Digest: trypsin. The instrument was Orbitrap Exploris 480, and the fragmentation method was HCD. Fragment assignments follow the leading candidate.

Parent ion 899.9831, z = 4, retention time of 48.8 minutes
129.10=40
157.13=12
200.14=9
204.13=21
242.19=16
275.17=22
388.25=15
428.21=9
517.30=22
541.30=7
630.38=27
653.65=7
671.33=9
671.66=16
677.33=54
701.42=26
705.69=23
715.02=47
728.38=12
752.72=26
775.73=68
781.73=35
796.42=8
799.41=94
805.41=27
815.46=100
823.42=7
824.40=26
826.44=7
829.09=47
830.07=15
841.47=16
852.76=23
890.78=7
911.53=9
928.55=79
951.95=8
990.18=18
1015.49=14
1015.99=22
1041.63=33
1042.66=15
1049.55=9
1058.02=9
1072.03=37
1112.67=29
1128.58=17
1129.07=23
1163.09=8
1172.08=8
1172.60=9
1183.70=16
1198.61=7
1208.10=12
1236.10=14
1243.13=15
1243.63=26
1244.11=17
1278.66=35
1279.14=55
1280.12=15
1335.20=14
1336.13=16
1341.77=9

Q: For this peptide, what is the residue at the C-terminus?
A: Lysine, K.

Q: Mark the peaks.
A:
204.13	y2+
275.17	y3+
388.25	y4+
517.30	y5+
630.38	y6+
701.42	y7+
815.46	y8+
928.55	y9+
1041.63	y10+
1112.67	y11+
1183.70	y12+
1341.77	y14+
242.19	b2+
728.38	b6+
841.47	b7+
653.65	b17+++
1015.49	b18++
677.33	b18+++
1072.03	b19++
715.02	b19+++
1128.58	b20++
752.72	b20+++
1172.08	b21++
781.73	b21+++
805.41	b22+++
1243.13	b23++
829.09	b23+++
1278.66	b24++
852.76	b24+++
1335.20	b25++
129.10	y1-H2O+
911.53	y9-NH3+
1163.09	b21-H2O++
1198.61	b22-H2O++
428.21	int(NALE)
1015.99	b18++ 13C
1243.63	b23++ 13C

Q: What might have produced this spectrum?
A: LKEELDIPVMHDDQHGTAIISAAALLNALEIAGK (confidence 99%)

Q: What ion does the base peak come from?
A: The signal at m/z 815.46 is annotated y8+: the last 8 residues (NALEIAGK), charge 1+.

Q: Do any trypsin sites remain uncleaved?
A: Missed after K2; count 1.

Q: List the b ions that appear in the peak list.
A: b2, b6, b7, b17, b18, b19, b20, b21, b22, b23, b24 and b25.

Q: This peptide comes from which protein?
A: Malic protein NAD-binding protein (Celly_1875, F0RCK1, Cellulophaga lytica), residues 151 to 184.